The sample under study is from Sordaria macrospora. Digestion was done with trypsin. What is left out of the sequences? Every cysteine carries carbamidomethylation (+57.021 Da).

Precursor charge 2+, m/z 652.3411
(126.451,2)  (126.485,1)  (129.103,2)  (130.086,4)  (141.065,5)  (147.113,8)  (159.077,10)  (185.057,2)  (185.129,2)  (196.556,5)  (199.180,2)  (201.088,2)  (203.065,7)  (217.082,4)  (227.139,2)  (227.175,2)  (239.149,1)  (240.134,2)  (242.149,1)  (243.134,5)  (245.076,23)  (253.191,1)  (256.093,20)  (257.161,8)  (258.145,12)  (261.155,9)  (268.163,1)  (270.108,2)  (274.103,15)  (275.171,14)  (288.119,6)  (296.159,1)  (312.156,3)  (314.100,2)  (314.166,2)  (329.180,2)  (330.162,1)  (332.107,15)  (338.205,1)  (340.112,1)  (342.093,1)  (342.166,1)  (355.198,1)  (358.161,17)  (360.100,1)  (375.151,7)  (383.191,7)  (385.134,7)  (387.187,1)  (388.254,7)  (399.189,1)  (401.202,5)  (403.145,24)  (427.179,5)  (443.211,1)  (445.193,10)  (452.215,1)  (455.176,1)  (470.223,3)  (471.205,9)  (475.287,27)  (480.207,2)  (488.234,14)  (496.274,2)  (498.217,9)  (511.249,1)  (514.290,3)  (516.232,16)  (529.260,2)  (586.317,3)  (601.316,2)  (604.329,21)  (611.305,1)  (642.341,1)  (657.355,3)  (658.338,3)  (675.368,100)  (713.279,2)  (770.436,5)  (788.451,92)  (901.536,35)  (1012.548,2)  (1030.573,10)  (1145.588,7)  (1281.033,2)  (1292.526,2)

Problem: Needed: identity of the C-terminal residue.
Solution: Lysine, K.

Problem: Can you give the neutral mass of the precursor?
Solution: It is 1302.668 Da, since (m/z − 1.00728) × 2 gives that value.

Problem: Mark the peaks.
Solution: 147.11 (y1+) | 275.17 (y2+) | 388.25 (y3+) | 475.29 (y4+) | 604.33 (y5+) | 675.37 (y6+) | 788.45 (y7+) | 901.54 (y8+) | 1030.57 (y9+) | 1145.59 (y10+) | 159.08 (b2+) | 274.10 (b3+) | 403.15 (b4+) | 516.23 (b5+) | 129.10 (y1-H2O+) | 130.09 (y1-NH3+) | 257.16 (y2-H2O+) | 258.15 (y2-NH3+) | 586.32 (y5-H2O+) | 657.36 (y6-H2O+) | 658.34 (y6-NH3+) | 329.18 (y6-H2O++) | 770.44 (y7-H2O+) | 141.07 (b2-H2O+) | 256.09 (b3-H2O+) | 385.13 (b4-H2O+) | 498.22 (b5-H2O+) | 611.31 (b6-H2O+) | 375.15 (a4+) | 488.23 (a5+) | 185.06 (int. SD-H2O) | 185.13 (int. IA) | 199.18 (int. LI-CO) | 201.09 (int. AE) | 203.07 (int. SD) | 217.08 (int. ES) | 227.18 (int. LI) | 242.15 (int. LQ) | 243.13 (int. EL) | 245.08 (int. DE) | 270.11 (int. AES-H2O) | 288.12 (int. AES) | 314.10 (int. SDE-H2O) | 332.11 (int. SDE) | 358.16 (int. DEL) | 401.20 (int. IAES) | 445.19 (int. SDEL)

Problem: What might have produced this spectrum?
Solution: ASDELIAESLQK (firm)

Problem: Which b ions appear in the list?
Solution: b2, b3, b4 and b5.

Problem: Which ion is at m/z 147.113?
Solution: m/z 147.113 corresponds to y1+, i.e. the last residue (K), charge 1+.